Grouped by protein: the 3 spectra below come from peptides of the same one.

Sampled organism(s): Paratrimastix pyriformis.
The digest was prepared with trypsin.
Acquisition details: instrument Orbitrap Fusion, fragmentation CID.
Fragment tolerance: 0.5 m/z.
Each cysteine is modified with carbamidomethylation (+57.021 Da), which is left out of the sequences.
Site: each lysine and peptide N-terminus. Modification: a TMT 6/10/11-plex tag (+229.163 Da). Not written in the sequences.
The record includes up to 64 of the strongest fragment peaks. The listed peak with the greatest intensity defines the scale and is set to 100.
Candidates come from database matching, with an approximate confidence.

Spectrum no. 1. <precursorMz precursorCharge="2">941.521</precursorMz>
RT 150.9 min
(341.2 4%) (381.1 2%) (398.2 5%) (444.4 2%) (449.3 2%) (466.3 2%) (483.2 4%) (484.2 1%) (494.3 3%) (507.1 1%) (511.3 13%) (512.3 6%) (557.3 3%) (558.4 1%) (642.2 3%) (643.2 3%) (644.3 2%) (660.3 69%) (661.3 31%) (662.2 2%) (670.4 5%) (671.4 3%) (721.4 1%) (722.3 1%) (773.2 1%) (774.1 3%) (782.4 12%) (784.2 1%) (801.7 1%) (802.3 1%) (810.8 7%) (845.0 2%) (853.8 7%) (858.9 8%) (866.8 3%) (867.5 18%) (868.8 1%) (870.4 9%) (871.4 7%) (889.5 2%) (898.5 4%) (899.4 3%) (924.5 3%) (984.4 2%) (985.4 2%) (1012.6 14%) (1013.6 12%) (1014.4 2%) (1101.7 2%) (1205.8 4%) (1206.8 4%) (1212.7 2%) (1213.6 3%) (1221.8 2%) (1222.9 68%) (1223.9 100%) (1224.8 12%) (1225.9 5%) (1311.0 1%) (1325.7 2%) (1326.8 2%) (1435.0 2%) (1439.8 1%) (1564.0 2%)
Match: TLLLNNNPIPNEGIM (almost certain, 99%)
Interpreted peaks:
y6	660.3
y8	870.4
y11	1212.7
b2	444.4
b3	557.3
b4	670.4
b6	898.5
b7	1012.6
b9	1222.9
y6-H2O	642.2
b9-NH3	1205.8
b3 M+1	558.4
y6 M+1	661.3
b4 M+1	671.4

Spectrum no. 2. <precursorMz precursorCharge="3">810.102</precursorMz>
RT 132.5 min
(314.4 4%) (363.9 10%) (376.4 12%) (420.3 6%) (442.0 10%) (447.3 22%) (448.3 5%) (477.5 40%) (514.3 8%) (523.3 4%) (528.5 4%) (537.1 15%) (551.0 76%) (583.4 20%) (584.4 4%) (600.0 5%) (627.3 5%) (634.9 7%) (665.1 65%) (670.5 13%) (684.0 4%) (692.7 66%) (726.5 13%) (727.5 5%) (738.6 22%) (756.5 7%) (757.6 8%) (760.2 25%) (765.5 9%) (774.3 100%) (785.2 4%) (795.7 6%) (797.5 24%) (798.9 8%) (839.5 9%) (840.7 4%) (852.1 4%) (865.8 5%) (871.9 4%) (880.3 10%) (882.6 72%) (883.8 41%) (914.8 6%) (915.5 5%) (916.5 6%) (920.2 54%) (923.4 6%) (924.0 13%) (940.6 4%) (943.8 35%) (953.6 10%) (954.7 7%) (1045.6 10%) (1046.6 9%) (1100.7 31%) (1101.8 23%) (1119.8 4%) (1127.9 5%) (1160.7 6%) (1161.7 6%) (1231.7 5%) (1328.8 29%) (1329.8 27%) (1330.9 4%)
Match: FHIVLNFPADYPDSPPTLR (almost certain, 99%)
Interpreted peaks:
y5	583.4
y6	670.5
y8	882.6
y8^2	442.0
y9	1045.6
y9^2	523.3
y10	1160.7
y11	1231.7
y12	1328.8
y12^2	665.1
y13^2	738.6
y14^2	795.7
y15^2	852.1
b2	514.3
b3	627.3
b3^2	314.4
b4	726.5
b4^2	363.9
b5	839.5
b5^2	420.3
b6	953.6
b6^2	477.5
b7	1100.7
b7^2	551.0
b9^2	634.9
b10^2	692.7
b11^2	774.3
b13^2	880.3
y5 M+1	584.4
b4 M+1	727.5
b5 M+1	840.7
b6 M+1	954.7
b7 M+1	1101.8
y12 M+1	1329.8

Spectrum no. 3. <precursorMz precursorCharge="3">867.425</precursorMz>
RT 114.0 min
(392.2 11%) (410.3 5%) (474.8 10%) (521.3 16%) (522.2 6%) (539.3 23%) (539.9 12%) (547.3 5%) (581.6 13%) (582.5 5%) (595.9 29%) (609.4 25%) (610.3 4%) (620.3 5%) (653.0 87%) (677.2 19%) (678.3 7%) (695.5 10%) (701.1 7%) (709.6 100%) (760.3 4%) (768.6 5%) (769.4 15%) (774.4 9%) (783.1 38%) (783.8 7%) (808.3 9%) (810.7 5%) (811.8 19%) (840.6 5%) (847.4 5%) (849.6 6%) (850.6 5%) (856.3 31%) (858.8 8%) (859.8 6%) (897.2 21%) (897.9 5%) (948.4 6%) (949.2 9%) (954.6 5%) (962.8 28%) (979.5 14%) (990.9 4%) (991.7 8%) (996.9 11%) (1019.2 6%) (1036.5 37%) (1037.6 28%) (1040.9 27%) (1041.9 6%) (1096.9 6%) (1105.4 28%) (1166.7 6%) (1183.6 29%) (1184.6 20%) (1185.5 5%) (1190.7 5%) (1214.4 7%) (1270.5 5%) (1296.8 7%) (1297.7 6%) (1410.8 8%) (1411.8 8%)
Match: GANHPLEELNLFGNGMGVEGCR (almost certain, 99%)
Interpreted peaks:
y3	392.2
y4	521.3
y5	620.3
y6	677.2
y7	808.3
y9	979.5
y10	1036.5
y11	1183.6
y18^2	996.9
b4	609.4
b6^2	410.3
b7^2	474.8
b8^2	539.3
b9	1190.7
b9^2	595.9
b10^2	653.0
b11^2	709.6
b12^2	783.1
b13^2	811.8
b15^2	897.2
b16^2	962.8
b18^2	1040.9
b19^2	1105.4
y8-H2O	847.4
b12-NH3^2 or b12-H2O^2	774.4
y4 M+1	522.2
b4 M+1	610.3
y6 M+1	678.3
y10 M+1	1037.6
y11 M+1	1184.6

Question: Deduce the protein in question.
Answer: Ubiquitinconjugating enzyme subfamily protein (PAPYR_6789, A0ABQ8UK41).

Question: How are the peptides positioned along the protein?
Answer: FHIVLNFPADYPDSPPTLR (77-95), GANHPLEELNLFGNGMGVEGCR (1166-1187), TLLLNNNPIPNEGIM (1300-1314).

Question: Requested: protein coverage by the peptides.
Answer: 56 of its 1479 residues (4%).